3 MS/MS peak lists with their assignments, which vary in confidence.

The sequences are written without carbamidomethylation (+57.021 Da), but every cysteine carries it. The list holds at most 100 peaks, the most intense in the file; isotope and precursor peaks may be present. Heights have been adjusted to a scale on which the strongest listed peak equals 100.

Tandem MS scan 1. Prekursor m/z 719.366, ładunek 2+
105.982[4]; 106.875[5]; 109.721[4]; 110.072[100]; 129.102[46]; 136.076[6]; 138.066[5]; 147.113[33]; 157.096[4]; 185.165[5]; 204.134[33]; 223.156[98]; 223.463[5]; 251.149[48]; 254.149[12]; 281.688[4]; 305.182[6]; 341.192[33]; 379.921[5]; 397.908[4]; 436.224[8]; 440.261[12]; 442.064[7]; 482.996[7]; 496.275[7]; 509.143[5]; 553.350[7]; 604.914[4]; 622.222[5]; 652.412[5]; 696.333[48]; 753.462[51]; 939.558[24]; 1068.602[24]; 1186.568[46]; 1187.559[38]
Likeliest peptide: no peptide assigned

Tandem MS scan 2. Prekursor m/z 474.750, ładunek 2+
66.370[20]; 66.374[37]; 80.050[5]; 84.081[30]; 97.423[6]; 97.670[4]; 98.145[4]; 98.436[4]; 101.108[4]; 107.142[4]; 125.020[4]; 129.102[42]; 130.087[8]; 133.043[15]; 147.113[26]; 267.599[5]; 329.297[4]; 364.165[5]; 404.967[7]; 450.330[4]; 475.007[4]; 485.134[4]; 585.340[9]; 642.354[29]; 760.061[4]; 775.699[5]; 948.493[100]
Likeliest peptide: RLVSEGCK - 75%
Fragment matches: 147.113 is y1; 364.165 is y3; 585.340 is b5; 642.354 is b6; 129.102 is y1-H2O; 130.087 is y1-NH3; 948.493 is p; 84.081 is imm K-NH3; 101.108 is imm K; 133.043 is imm C(cam)

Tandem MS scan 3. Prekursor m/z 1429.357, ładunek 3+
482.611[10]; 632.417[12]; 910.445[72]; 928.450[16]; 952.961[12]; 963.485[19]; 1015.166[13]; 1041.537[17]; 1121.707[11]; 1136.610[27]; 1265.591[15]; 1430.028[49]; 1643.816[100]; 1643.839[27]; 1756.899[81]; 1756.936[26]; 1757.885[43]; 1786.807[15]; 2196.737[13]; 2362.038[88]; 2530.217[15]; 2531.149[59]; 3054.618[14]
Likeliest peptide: RYAYGIADIIGPHTDIPAPDVYTGGNEMAWIMDTYSALK - 60%
Fragment matches: 928.450 is y8; 1041.537 is y9; 1786.807 is y16; 2362.038 is y21; 1265.591 is y23(2+); 910.445 is b8; 1136.610 is b10; 1643.816 is b15; 1756.899 is b16

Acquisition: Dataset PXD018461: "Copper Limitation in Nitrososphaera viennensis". The sample comes from Nitrososphaera viennensis EN76. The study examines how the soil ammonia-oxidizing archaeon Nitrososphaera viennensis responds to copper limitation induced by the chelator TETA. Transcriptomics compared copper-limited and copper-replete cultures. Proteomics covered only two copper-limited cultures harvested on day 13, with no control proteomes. The digestion used trypsin. The spectra were recorded on Q Exactive Plus. Multiply charged fragments may be listed at their singly charged m/z, since the data were charge-deconvoluted.